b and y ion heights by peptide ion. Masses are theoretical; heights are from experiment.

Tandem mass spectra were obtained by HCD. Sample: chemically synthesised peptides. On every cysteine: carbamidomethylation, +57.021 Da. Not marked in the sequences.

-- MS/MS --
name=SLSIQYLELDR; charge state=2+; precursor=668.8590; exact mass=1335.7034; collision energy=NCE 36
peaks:
175.119[64] y1+
201.123[86] b2+
288.155[42] b3+
290.146[10] y2+
323.182[1] y5++
401.239[2] b4+
403.230[33] y3+
532.273[34] y4+
645.357[48] y5+
808.420[100] y6+
936.479[92] y7+
1049.563[26] y8+
1136.595[66] y9+

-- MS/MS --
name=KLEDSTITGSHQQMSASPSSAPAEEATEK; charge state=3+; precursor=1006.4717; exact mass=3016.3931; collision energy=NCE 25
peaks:
377.203[5] y3+
448.240[5] y4+
486.256[16] b4+
577.283[5] y5+
608.788[16] y12++
649.323[16] b12++
713.352[37] b13++
778.872[37] b14++
787.420[11] b7+
822.388[26] b15++
857.907[42] b16++
874.415[47] y8+
888.467[5] b8+
901.423[100] b17++
945.452[11] y9+
993.465[16] b19++
1032.484[16] y10+
1036.963[11] y20++
1065.474[5] y21++
1072.500[26] b21++
1115.998[16] y22++
1119.516[5] y11+
1169.580[11] b11+
1172.540[5] y23++
1216.569[100] y12+
1266.580[16] y25++
1285.587[5] b25++
1303.601[42] y13+
1324.093[11] y26++
1374.638[16] y14+
1388.614[16] y27++
1445.156[11] y28++
1461.670[21] y15+
1592.711[11] y16+

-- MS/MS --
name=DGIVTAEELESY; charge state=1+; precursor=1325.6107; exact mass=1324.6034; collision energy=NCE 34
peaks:
173.056[3] b2+
182.081[9] y1+
269.113[9] y2+
286.140[100] b3+
385.208[24] b4+
486.256[18] b5+
557.293[14] b6+
686.336[18] b7+
815.378[14] b8+
928.462[2] b9+

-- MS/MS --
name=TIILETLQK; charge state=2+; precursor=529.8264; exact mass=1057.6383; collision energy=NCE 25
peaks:
147.113[2] y1+
215.139[49] b2+
275.171[2] y2+
328.223[11] b3+
388.255[1] y3+
422.761[11] y7++
441.307[2] b4+
489.303[5] y4+
570.350[1] b5+
618.346[20] y5+
731.430[38] y6+
844.514[100] y7+

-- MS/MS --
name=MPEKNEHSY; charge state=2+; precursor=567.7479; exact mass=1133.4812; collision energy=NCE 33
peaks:
182.081[6] y1+
229.101[4] b2+
269.113[16] y2+
358.143[8] b3+
389.180[3] y6++
406.172[9] y3+
433.695[8] b7++
453.701[3] y7++
477.211[14] b8++
502.228[100] y8++
535.215[2] y4+
600.281[2] b5+
649.258[9] y5+
729.324[4] b6+
777.353[21] y6+
866.383[8] b7+
906.395[23] y7+
1003.448[37] y8+

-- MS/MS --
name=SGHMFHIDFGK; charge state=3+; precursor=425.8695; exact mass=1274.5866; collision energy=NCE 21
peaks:
145.061[17] b2+
147.113[17] y1+
204.134[12] y2+
282.120[31] b3+
290.160[10] y5++
349.147[100] b6++
351.203[69] y3+
358.690[23] y6++
405.689[21] b7++
413.160[10] b4+
432.224[25] y7++
463.203[85] b8++
466.230[75] y4+
497.744[67] y8++
536.737[12] b9++
560.229[12] b5+
565.248[63] b10++
566.274[58] y9++
579.314[77] y5+
594.785[19] y10++
697.287[35] b6+
716.373[8] y6+
863.441[4] y7+
994.482[4] y8+

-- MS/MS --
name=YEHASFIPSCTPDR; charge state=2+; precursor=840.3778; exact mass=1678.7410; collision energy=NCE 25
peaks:
175.119[4] y1+
387.199[4] y3+
430.172[23] b3+
488.246[2] y4+
501.209[19] b4+
588.241[11] b5+
694.325[56] y12++
735.309[21] y6+
758.846[4] y13++
832.362[100] y7+
848.394[54] b7+
945.446[23] y8+
1092.514[14] y9+
1179.546[32] y10+
1250.583[18] y11+
1293.557[2] b11+